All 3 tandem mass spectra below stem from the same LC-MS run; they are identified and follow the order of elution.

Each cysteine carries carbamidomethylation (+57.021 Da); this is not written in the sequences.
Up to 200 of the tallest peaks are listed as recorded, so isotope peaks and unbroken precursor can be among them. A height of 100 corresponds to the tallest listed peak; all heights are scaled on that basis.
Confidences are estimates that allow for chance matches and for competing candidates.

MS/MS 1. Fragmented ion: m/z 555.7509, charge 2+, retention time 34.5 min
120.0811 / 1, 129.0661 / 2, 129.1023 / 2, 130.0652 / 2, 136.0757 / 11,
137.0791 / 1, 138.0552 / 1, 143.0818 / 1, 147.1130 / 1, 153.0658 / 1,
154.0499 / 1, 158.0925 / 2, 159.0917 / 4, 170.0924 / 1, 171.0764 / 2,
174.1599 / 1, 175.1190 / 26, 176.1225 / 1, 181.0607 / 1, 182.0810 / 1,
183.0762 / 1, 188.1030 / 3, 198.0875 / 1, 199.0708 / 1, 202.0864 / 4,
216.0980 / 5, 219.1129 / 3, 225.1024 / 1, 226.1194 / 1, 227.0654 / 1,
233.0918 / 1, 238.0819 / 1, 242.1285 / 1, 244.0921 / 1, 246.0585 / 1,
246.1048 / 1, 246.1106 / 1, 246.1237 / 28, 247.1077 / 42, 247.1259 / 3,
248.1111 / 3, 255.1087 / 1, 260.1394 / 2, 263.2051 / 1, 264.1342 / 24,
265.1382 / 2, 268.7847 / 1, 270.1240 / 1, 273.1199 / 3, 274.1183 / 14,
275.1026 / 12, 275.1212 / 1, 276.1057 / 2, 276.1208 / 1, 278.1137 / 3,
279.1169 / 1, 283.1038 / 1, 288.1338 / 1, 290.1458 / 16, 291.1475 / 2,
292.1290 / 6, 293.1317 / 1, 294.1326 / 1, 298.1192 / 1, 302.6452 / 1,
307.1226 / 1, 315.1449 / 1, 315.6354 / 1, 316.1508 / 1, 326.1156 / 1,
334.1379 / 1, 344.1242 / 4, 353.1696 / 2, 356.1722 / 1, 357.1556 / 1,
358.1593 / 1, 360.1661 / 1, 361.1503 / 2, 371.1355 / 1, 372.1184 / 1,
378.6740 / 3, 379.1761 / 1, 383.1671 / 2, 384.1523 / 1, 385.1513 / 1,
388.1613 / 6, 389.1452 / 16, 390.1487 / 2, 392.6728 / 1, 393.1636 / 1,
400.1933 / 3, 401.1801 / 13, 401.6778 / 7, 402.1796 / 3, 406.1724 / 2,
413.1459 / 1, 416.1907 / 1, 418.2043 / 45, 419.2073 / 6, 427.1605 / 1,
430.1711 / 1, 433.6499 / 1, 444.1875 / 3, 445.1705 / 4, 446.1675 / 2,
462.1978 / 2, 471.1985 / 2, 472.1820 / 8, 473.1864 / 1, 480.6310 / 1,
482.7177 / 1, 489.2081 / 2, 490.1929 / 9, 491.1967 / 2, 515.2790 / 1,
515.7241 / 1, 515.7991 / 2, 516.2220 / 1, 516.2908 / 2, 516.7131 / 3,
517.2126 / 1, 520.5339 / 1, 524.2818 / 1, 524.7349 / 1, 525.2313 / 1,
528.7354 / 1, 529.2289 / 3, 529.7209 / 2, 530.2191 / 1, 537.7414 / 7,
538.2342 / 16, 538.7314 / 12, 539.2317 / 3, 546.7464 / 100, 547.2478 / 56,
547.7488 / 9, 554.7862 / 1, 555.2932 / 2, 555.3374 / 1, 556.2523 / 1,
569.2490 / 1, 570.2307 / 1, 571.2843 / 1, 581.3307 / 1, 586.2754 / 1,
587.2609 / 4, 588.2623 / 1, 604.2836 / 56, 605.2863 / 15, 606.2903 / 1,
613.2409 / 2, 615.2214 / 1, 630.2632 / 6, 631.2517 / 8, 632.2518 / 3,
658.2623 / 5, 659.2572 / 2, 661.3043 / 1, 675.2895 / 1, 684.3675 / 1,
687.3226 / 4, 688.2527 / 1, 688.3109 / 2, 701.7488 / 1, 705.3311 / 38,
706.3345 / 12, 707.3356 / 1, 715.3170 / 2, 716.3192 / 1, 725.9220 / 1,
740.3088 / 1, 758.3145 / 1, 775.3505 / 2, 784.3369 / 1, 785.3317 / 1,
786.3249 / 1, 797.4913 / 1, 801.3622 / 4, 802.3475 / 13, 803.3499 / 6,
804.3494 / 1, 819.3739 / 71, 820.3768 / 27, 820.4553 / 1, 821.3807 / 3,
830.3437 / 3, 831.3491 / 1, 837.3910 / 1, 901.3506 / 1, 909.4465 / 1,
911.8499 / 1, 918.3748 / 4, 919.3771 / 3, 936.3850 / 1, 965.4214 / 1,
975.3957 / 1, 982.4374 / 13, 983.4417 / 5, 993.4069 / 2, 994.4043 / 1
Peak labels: 546.7464 (parent-H2O^2+), 819.3739 (y6), 547.2478 (parent-H2O^2+ isotope), 604.2836 (y4), 418.2043 (y3), 705.3311 (y5), 820.3768 (y6 isotope), 175.1190 (y1), 264.1342 (a2), 290.1458 (y2), 389.1452 (b3-NH3), 605.2863 (y4 isotope), 274.1183 (b2-H2O), 401.1801 (y3-NH3), 982.4374 (y7), 802.3475 (y6-NH3), 275.1026 (b2-NH3), 706.3345 (y5 isotope), 136.0757 (immonium Y), 490.1929 (b4-NH3), 547.7488 (parent-H2O^2+ 2nd isotope), 292.1290 (b2), 388.1613 (b3-H2O), 419.2073 (y3 isotope), 803.3499 (y6-NH3 isotope), 983.4417 (y7 isotope), 216.0980 (internal-NT), 918.3748 (b7-H2O), 159.0917 (immonium W), 687.3226 (y5-H2O), 801.3622 (y6-H2O), 587.2609 (y4-NH3), 188.1030 (internal-NT-CO), 402.1796 (internal-NTW), 821.3807 (y6 2nd isotope), 400.1933 (y3-H2O), 278.1137 (internal-YN), 919.3771 (b7-H2O isotope), 273.1199 (y2-NH3), 265.1382 (a2 isotope), 353.1696 (y5^2+), 158.0925 (y1-NH3), 276.1057 (b2-NH3 isotope), 688.3109 (y5-NH3), 491.1967 (b4-NH3 isotope), 489.2081 (b4-H2O), 390.1487 (b3-NH3 isotope), 406.1724 (b3), 260.1394 (internal-TW-CO), 291.1475 (y2 isotope), 198.0875 (internal-NT-H2O), 675.2895 (b5-H2O), 275.1212 (b2-H2O isotope), 315.1449 (internal-WQ), 294.1326 (y4-NH3^2+), 176.1225 (y1 isotope), 288.1338 (internal-TW), 482.7177 (y7-H2O^2+), 270.1240 (internal-TW-H2O), 588.2623 (y4-NH3 isotope), 302.6452 (y4^2+), 804.3494 (y6-NH3 2nd isotope), 137.0791 (immonium Y isotope), 244.0921 (internal-QN(+0.98)), 586.2754 (y4-H2O), 416.1907 (internal-TWQ), 606.2903 (y4 2nd isotope), 936.3850 (b7), 293.1317 (b2 isotope), 707.3356 (y5 2nd isotope), 430.1711 (internal-WQN(+0.98)), 316.1508 (internal-WQ isotope), 279.1169 (internal-YN isotope)
Assignment: QYNTWQN(+0.98)R (0.99)
Elemental formula: C48H67N15O16
Intensity explained: 72%
Backbone bonds with an ion: 7 of 7
Precursor neutral mass: 1109.487 Da

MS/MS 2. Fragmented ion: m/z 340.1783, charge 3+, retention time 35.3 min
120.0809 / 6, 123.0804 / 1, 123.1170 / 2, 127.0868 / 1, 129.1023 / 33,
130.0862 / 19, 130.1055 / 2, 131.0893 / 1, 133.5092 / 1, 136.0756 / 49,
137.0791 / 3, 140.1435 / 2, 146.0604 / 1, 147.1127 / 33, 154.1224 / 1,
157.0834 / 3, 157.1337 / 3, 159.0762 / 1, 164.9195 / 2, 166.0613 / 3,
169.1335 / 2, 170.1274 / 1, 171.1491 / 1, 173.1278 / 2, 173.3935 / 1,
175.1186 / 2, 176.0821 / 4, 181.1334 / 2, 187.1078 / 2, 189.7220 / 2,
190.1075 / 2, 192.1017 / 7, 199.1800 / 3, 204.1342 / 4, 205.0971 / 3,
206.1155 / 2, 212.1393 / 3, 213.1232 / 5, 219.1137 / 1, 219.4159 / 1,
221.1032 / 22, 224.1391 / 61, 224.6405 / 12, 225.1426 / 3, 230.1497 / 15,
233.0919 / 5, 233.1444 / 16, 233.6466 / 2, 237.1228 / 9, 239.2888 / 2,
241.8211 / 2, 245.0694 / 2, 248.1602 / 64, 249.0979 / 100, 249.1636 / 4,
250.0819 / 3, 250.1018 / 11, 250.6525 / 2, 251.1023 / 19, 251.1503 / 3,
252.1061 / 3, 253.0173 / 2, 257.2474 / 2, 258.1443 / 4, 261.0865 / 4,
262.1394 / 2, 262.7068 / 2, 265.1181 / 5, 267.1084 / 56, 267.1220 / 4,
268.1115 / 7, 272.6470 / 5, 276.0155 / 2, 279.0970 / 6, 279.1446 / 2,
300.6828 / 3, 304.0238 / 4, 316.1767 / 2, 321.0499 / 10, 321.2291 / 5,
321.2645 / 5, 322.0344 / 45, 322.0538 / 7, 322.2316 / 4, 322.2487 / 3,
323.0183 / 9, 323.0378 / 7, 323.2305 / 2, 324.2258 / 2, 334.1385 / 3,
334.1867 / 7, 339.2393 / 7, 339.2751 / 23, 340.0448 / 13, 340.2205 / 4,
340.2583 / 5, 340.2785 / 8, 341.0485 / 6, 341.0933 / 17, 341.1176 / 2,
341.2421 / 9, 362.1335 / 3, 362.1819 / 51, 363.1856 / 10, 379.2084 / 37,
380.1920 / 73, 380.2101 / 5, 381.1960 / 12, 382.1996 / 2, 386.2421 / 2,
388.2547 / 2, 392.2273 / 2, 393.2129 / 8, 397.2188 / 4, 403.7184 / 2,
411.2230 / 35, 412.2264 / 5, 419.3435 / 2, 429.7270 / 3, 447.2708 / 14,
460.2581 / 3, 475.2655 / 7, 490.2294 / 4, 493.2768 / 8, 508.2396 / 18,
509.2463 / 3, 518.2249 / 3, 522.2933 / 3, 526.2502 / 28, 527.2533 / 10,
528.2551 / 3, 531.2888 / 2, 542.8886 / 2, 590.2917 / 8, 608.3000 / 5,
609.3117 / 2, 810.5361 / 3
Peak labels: 249.0979 (b2-H2O), 380.1920 (b3), 248.1602 (y2), 267.1084 (b2), 362.1819 (b3-H2O), 136.0756 (immonium Y), 411.2230 (y3), 147.1127 (y1), 129.1023 (y1-H2O), 526.2502 (y4), 130.0862 (y1-NH3), 251.1023 (internal-DY-CO), 508.2396 (y4-H2O), 230.1497 (y2-H2O), 381.1960 (b3 isotope), 250.1018 (b2-H2O isotope), 527.2533 (y4 isotope), 363.1856 (b3-H2O isotope), 237.1228 (internal-YT-CO), 393.2129 (y3-H2O), 590.2917 (b5-H2O), 493.2768 (b4), 475.2655 (b4-H2O), 268.1115 (b2 isotope), 279.0970 (internal-DY), 265.1181 (internal-YT), 412.2264 (y3 isotope), 608.3000 (b5), 249.1636 (y2 isotope), 251.1503 (internal-HL), 137.0791 (immonium Y isotope), 252.1061 (internal-DY-CO isotope), 528.2551 (y4 2nd isotope), 509.2463 (y4-H2O isotope), 206.1155 (y3^2+), 382.1996 (b3 2nd isotope), 130.1055 (y1-H2O isotope), 131.0893 (y1-NH3 isotope)
Assignment: EHLIDYTK (0.99)
Elemental formula: C46H71N11O15
Intensity explained: 57%
Backbone bonds with an ion: 6 of 7
Precursor neutral mass: 1017.513 Da

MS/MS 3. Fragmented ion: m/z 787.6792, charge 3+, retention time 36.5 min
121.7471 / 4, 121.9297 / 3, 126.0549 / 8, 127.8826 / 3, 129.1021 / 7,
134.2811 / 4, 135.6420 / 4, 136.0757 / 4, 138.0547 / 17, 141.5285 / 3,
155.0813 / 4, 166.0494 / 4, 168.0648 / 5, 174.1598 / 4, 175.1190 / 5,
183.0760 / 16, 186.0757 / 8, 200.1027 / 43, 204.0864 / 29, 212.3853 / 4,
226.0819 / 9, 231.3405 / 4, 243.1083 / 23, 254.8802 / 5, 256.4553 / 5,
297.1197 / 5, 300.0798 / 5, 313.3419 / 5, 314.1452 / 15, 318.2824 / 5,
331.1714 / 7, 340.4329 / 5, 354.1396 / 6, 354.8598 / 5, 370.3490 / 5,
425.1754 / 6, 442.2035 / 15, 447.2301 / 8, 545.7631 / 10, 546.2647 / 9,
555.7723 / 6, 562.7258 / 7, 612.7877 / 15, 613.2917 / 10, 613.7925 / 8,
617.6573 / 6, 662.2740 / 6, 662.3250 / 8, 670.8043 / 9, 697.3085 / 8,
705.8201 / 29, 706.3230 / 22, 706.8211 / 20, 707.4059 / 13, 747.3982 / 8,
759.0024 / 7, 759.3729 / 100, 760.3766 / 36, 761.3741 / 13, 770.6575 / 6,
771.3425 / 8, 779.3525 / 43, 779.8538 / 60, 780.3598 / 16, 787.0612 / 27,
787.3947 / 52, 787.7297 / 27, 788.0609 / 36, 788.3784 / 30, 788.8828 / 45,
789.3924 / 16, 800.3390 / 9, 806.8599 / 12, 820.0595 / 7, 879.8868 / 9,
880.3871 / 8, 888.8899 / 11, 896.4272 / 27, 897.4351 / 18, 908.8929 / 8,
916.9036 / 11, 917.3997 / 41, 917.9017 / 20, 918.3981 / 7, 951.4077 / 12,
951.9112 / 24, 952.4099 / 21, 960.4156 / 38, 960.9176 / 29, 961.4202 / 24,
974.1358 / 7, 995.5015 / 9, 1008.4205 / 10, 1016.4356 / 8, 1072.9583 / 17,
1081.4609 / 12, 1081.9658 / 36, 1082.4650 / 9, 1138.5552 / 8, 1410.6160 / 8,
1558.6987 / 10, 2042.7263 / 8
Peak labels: 759.3729 (y7), 779.8538 (y14^2+ isotope), 200.1027 (b2), 779.3525 (y14^2+), 960.4156 (y17^2+), 760.3766 (y7 isotope), 960.9176 (y17^2+ isotope), 705.8201 (y13^2+), 896.4272 (y8), 961.4202 (y17^2+ 2nd isotope), 951.9112 (y17-NH3^2+), 243.1083 (internal-QN), 706.3230 (y13^2+ isotope), 952.4099 (y17-NH3^2+ isotope), 706.8211 (y13^2+ 2nd isotope), 897.4351 (y8 isotope), 1072.9583 (y19-NH3^2+), 780.3598 (y14^2+ 2nd isotope), 183.0760 (b2-NH3), 612.7877 (y11^2+), 314.1452 (b3), 442.2035 (b4), 761.3741 (y7 2nd isotope), 1081.4609 (y19^2+), 916.9036 (y16^2+), 1008.4205 (b18^2+), 613.2917 (y11^2+ isotope), 995.5015 (y9), 879.8868 (y15-NH3^2+), 1410.6160 (y13), 697.3085 (y13-NH3^2+), 662.3250 (y6), 880.3871 (y15-NH3^2+ isotope), 613.7925 (y11^2+ 2nd isotope), 447.2301 (y4), 425.1754 (b4-NH3), 175.1190 (y1), 297.1197 (b3-NH3)
Assignment: AQNQSGW(+31.99)FADDNVHPNTTGNR (0.85); other (0.15)
Elemental formula: C97H141N33O37
Intensity explained: 52%
Backbone bonds with an ion: 14 of 20
Precursor neutral mass: 2360.016 Da

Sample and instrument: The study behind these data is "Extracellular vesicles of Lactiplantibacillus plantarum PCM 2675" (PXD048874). EVs from cells on MRS agar by differential centrifugation; 20 µg protein in SDS Tris buffer, sonicated, TCA precipitated, Trypsin/Lys-C digested; nanoLC (UltiMate 3000) with Q Exactive HF, data-dependent MS/MS. Recorded for this sample: organism: Lactiplantibacillus plantarum; strain: PCM 2675; material: extracellular vesicles; medium: MRS agar. Protease: trypsin. Analysis was carried out on Q Exactive HF.